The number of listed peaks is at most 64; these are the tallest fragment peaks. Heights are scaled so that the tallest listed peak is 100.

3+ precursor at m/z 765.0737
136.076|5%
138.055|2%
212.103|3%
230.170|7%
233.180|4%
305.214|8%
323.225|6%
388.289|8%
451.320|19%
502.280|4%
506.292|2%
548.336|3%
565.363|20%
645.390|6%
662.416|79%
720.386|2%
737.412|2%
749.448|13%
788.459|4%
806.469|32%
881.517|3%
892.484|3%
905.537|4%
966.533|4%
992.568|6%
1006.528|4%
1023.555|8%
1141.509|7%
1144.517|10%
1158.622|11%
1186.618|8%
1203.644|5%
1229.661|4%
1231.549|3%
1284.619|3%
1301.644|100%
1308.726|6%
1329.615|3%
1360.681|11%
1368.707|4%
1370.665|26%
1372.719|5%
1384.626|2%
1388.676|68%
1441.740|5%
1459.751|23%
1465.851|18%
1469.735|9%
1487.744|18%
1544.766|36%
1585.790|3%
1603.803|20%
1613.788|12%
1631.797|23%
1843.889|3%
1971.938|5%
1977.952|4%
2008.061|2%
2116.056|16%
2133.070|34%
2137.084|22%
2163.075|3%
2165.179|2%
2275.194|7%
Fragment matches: y1 +K[TMTpro] = 451.320 | y2 +N = 565.363 | y3 +P = 662.416 | y4 +S = 749.448 | y5 +G = 806.469 | y6 +V = 905.537 | y7 +S = 992.568 | b6 = 966.533 | b7 +G = 1023.555 | b8 +Y = 1186.618 | b9 +D = 1301.644 | b10 +S = 1388.676 | b11 +V = 1487.744 | b12 +G = 1544.766 | b13 +S = 1631.797 | y2-NH3 = 548.336 | y3-NH3 = 645.390 | y5-H2O = 788.459 | b5-NH3 = 892.484 | b7-NH3 = 1006.528 | b9-NH3 = 1284.619 | b10-H2O = 1370.665 | b11-H2O = 1469.735 | b13-H2O = 1613.788 | a8 = 1158.622 | a10 = 1360.681 | a11 = 1459.751 | a13 = 1603.803 | int(PN) = 212.103 | immonium Y = 136.076 | whole tag = 305.214
Putative IDs:
1. [TMTpro]-RAETFGGYDSVGSPNK[TMTpro] (very strong, 99%)
Modified residues: a TMTpro tag on the N-terminus and a TMTpro tag on K16 | Calculated mass: 2292.1996 Da | Matched intensity: 73% | Bonds covered: 10 of 15 | Measured neutral mass: 2292.199 Da | Residues the ladder does not order: R1-G6

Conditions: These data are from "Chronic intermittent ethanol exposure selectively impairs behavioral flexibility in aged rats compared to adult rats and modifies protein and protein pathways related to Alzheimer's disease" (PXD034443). The sample is from Rattus norvegicus. Conditions of this sample: material: hippocampus; time: aged (70 weeks old at start); tmt mix: ethanol gavage and water gavage rats; fraction: 1. Digestion was done with trypsin. Source instrument: Q Exactive HF.